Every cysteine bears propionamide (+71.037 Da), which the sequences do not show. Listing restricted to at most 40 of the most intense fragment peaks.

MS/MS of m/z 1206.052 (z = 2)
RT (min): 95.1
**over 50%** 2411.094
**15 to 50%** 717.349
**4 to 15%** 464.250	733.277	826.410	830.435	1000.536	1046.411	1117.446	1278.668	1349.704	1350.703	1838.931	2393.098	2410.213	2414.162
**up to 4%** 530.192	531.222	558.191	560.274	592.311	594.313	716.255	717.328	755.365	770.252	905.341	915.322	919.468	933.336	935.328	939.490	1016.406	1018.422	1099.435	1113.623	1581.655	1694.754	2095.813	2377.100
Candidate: DPNGFSDPYCMLGILPASDATR - fairly high
PTMs: only the fixed ones
Formula: C104H159N27O35S2
Monoisotopic mass: 2410.0933 Da
Matched intensity: 52%
Source protein: BAI1-associated protein 3 (BAIAP3, O94812)
Order taken from the database: D1-F5, S6-D7, P8-M11, G13-I14, P16-R22
Peak labels: b5 (531.222), b7-NH3 (716.255), y7 (717.349), b7 (733.277), y8 (830.435), y10 (1000.536), y11 (1113.623), b14 (1581.655), b15 (1694.754), precursor (2411.094)

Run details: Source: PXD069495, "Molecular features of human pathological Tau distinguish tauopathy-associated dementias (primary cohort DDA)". The sample derives from Homo sapiens. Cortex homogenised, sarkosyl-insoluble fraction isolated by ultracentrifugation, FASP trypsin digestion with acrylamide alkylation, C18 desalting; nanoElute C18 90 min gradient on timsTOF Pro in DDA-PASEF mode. Sample conditions: material: cerebral cortex; clinical group: chronic traumatic encephalopathy; extract: sarkosyl-insoluble fraction. enzyme=trypsin. Spectra from timsTOF Pro.